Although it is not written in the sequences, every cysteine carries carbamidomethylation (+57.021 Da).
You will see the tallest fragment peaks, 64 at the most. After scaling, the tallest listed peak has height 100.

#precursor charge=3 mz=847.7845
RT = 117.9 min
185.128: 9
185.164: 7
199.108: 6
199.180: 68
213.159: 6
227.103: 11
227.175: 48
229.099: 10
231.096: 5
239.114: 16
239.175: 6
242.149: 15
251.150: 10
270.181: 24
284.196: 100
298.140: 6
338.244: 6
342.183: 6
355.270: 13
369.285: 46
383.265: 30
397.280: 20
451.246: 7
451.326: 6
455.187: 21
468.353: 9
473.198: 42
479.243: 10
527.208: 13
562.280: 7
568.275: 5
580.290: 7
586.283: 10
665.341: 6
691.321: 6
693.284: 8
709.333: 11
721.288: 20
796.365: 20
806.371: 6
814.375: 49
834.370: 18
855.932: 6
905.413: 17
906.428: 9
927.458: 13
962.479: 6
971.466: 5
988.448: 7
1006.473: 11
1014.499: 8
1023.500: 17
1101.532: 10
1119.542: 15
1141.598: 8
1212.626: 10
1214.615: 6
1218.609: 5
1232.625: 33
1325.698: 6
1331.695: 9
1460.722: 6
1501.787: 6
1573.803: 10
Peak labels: 473.198 [y4], 586.283 [y5], 814.375 [y7], 927.458 [y8], 1141.598 [y10], 1212.626 [y11], 1023.500 [y19(2+)], 227.175 [b2], 284.196 [b3], 397.280 [b4], 1501.787 [b15], 455.187 [y4-H2O], 568.275 [y5-H2O], 796.365 [y7-H2O], 1014.499 [y19-H2O(2+)], 199.180 [a2], 369.285 [a4], 185.128 [internal LA], 185.164 [internal IV-CO], 199.108 [internal PE-CO], 213.159 [internal IV], 227.103 [internal PE], 229.099 [internal PM], 231.096 [internal TE], 239.114 [internal HT], 251.150 [internal HL], 270.181 [internal GIV], 298.140 [internal PEA], 342.183 [internal LPM], 383.265 [internal LGIV], 479.243 [internal PMLH], 527.208 [internal PEAND], 580.290 [internal PMLHT], 709.333 [internal PMLHTE]
Candidate: LLGIVPEANDGHLATLLPMLHTES
Estimated confidence: 99%
Mods: none; Formula: C113H185N29O35S; Calculated monoisotopic mass: 2540.3309 Da; Share of listed intensity explained: 70%; Backbone bonds with an ion: 11 of 23; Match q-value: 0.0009; Neutral mass: 2540.332 Da

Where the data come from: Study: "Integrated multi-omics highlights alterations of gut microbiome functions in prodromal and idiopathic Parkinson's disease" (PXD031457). Recorded for this sample: organism: human gut metagenome; material: feces. Enzymatic digestion was performed using trypsin. Mass spectrometer: Q Exactive HF.